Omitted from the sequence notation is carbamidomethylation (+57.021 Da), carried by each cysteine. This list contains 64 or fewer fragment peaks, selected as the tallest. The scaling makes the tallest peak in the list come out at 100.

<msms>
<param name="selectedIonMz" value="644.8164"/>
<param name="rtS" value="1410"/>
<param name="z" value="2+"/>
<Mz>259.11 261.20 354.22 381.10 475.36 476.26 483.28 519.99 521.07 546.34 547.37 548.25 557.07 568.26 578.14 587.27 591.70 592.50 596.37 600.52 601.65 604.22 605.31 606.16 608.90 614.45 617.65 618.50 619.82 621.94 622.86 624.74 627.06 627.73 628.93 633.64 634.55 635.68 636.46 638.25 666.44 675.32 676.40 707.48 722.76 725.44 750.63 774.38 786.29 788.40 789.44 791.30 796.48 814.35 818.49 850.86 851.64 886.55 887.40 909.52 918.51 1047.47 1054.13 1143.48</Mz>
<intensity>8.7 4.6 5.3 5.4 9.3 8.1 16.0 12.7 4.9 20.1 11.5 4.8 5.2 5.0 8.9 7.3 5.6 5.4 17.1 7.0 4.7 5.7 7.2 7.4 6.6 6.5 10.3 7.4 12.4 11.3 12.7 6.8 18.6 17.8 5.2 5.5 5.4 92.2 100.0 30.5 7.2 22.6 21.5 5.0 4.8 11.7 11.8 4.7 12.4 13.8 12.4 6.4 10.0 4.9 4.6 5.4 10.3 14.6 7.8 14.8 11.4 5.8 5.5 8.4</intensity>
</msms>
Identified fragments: 259.11 (y2-NH3), 354.22 (b3-H2O), 483.28 (b4-H2O), 596.37 (b5-H2O), 614.45 (b5), 635.68 (precursor-H2O 2+), 675.32 (y6), 725.44 (b6-NH3), 788.40 (y7), 796.48 (b7-NH3)
Rank 1: EIEELQAEAEK [90%]
Modified residues: none
Formula: C54H89N13O23
Precursor mass error: -0.9 ppm
Matched intensity: 26%
Cleavages seen: 2 of 10
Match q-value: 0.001
Protein match: Uncharacterized protein (ELLFYP34_01016, A0A6N3H920)
Residues: 115-125
Protein's organism: Eubacterium limosum

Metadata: Sample: Eubacterium limosum. The proteins were cleaved with trypsin. Spectrometer: Orbitrap Fusion. Fragments were measured at unit resolution, so match them within 0.5 m/z.